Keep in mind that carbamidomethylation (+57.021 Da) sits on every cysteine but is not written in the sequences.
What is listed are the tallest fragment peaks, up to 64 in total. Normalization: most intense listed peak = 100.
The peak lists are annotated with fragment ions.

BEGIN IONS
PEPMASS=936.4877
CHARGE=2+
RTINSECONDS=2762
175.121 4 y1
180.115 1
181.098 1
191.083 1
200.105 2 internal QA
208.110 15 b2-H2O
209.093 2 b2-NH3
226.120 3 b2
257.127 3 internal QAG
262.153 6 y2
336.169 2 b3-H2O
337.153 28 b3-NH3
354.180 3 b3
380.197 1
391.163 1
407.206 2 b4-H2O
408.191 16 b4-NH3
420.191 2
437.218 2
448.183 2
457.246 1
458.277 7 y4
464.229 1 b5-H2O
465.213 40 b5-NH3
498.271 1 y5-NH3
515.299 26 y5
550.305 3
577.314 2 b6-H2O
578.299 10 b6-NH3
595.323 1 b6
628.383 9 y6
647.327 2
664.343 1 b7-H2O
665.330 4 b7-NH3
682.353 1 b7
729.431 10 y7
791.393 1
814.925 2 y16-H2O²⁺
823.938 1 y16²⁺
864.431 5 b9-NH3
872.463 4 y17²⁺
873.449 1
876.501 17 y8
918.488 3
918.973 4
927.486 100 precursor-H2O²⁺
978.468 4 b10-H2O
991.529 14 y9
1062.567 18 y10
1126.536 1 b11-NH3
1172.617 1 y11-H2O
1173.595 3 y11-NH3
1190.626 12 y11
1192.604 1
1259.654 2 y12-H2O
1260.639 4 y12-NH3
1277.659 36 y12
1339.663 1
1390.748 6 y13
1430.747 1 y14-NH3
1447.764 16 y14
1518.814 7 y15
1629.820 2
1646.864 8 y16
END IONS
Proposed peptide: QPQAGLSQAN[Deamidated]FTLGPVSR (confidence 0.99)
Calculated mass: 1870.9537 Da
Error: +3.8 ppm
Matched intensity: 94%
Cleavages seen: 16 of 17

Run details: Organism of origin: Homo sapiens. Which fragmentation method? HCD.